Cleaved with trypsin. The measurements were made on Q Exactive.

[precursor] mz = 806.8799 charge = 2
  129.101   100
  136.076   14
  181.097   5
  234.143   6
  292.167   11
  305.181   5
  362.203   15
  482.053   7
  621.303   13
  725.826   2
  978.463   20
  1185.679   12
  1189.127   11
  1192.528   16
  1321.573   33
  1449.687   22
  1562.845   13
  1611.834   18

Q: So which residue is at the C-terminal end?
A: Lysine (K).

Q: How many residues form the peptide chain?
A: The peptide has 14 residues.

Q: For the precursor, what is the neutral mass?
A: 1611.745 Da. Working: subtract the proton mass 1.00728 from the m/z, then multiply by 2.

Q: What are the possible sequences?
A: YKEDVEDIC[Carbamidomethyl]VGASK, near certain

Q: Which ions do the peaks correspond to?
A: 129.101 (y1-18), 136.076 (Imm-Y), 234.143 (y2), 292.167 (b2), 305.181 (y3), 362.203 (y4), 621.303 (y6), 978.463 (y9), 1192.528 (y11), 1321.573 (y12), 1449.687 (y13)

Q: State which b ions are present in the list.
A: b2.

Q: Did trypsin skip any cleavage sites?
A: After K2; 1 in total.